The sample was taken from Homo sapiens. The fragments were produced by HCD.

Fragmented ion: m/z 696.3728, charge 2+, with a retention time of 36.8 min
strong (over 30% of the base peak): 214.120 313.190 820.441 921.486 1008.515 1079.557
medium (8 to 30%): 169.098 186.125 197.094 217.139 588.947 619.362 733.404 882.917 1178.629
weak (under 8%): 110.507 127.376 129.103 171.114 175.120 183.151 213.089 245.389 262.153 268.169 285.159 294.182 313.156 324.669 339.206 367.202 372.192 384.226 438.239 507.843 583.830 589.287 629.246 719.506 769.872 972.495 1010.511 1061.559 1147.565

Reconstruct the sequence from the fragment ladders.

The precursor's neutral mass is 1390.731 Da, given m/z 696.3728 and charge 2+.

y ladder from the C-terminus, baseline water + proton = 19.018:
y1 175.120: +156.102 = R
y2 262.153: +87.033 = S
y 619.362: +357.209 = an unread stretch
y 733.404: +114.042 = N
y 820.441: +87.037 = S
y 921.486: +101.045 = T
y 1008.515: +87.029 = S
y 1079.557: +71.042 = A
y 1178.629: +99.072 = V
From the end of the y ladder to the whole peptide (MH+): 213.11 = a gap that could be G + R, or N + V

Take a proton (1.007) as the start and read the b series from the N-terminus:
b2 214.120: +213.113 = a gap that could be G + R, or N + V
b3 313.190: +99.070 = V
b4 384.226: +71.036 = A

Putting the steps together: [213.113 Da]VASTSN[357.209 Da]SR. This is not a full sequence.

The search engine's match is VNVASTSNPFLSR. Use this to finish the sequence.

213.113 Da is VN, whose residues add up to 213.111.
357.209 Da is PFL, whose residues add up to 357.205.
Its calculated mass is 1390.720 Da, and the precursor gives 1390.731.

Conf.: very high, 99%
Explained peaks: internal-VA = 171.114, y1 = 175.120, a2 = 186.125, b2-NH3 = 197.094, b2 = 214.120, y2 = 262.153, internal-NVA = 285.159, b3 = 313.190, y6++ = 367.202, internal-NVAS = 372.192, b4 = 384.226, y5 = 619.362, y6 = 733.404, y7 = 820.441, y8 = 921.486, y9 = 1008.515, y10-H2O = 1061.559, y10 = 1079.557, y11 = 1178.629